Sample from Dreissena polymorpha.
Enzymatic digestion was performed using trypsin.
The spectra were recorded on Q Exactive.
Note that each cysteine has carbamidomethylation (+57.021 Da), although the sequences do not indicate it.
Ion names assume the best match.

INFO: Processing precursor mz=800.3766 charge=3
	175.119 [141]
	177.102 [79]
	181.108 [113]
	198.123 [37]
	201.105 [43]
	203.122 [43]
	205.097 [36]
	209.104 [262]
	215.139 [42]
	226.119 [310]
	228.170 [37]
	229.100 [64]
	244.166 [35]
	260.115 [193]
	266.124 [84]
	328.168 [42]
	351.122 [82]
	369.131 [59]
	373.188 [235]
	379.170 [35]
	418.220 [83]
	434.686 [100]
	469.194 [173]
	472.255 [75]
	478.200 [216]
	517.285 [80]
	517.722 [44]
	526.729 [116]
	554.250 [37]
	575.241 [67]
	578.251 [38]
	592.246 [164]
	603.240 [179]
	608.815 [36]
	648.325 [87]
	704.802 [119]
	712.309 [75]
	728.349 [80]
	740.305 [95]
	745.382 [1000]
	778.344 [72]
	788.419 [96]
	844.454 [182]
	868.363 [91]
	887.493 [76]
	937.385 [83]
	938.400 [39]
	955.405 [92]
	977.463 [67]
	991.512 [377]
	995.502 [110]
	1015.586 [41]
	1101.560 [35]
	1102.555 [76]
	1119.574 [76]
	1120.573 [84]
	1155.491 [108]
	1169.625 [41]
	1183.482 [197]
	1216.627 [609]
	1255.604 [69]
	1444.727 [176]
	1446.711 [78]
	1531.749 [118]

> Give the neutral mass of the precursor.
In daltons, 2398.108, from (m/z − 1.00728) × 3.

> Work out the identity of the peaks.
y1 (175.119), a2 (181.108), internal PQ-CO (198.123), internal PM-CO (201.105), b2 (209.104), internal PQ (226.119), internal PM (229.100), internal HQ (266.124), internal VPM (328.168), b3-H2O (351.122), b3 (369.131), y6^2 (373.188), y3 (418.220), b7^2 (434.686), b8-H2O^2 (469.194), internal PQFV (472.255), b8^2 (478.200), y4 (517.285), b9-H2O^2 (517.722), b9^2 (526.729), b10^2 (592.246), b5 (603.240), y10^2 (608.815), y5 (648.325), b12^2 (704.802), a6 (712.309), y6-NH3 (728.349), b6 (740.305), y6 (745.382), b13^2 (778.344), y7 (844.454), b7 (868.363), b8-H2O (937.385), b8 (955.405), y8 (991.512), y9-NH3 (1102.555), y9 (1119.574), y9 M+1 (1120.573), a10 (1155.491), b10 (1183.482), y10 (1216.627), y12 (1444.727), y13 (1531.749)

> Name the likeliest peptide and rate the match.
HACPHHQSPMPQFVPMVWGR, probability 0.99

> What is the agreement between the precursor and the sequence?
The theoretical m/z is 800.3751, which gives an error of +1.9 ppm.

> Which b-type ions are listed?
b2, b3, b5, b6, b7, b8, b9, b10, b12 and b13.

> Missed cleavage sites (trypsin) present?
No, none.